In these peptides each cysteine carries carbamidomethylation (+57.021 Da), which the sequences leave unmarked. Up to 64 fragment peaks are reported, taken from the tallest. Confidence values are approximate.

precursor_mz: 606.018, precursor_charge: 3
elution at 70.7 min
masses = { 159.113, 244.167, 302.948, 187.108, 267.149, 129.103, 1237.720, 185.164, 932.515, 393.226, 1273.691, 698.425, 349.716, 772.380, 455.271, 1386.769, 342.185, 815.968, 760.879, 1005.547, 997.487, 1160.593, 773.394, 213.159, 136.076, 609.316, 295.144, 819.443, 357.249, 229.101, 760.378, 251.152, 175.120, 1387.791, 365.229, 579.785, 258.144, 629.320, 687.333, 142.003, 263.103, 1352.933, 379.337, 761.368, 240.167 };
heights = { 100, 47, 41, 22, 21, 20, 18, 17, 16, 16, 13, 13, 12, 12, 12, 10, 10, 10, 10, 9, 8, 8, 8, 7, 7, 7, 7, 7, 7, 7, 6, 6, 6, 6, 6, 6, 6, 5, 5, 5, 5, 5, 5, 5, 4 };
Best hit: SVAAIHPSLEIPMLIPK
Estimated probability: 90%
Mods: none; Elemental formula: C84H142N20O22S; Matched intensity: 51%; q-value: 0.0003; Organism: Homo sapiens; Measured neutral mass: 1815.032 Da; Stretches of unproven order: S1-V2, A4-H6, P7-I11, P12-L14, P16-K17
Fragment ions: 129.103 -> y1-H2O, 159.113 -> a2, 187.108 -> b2, 229.101 -> int. PM, 244.167 -> y2, 251.152 -> int. IH, 258.144 -> b3, 342.185 -> int. IPM, 349.716 -> y6++, 357.249 -> y3, 393.226 -> int. AAIH, 455.271 -> int. IPML, 698.425 -> y6, 1237.720 -> y11

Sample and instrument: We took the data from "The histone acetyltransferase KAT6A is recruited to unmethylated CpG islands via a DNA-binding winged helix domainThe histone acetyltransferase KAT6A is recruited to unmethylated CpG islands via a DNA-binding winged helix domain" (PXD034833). Sample: Homo sapiens. Enzyme used for proteolysis: trypsin. How were the spectra acquired? On Q Exactive HF, using HCD.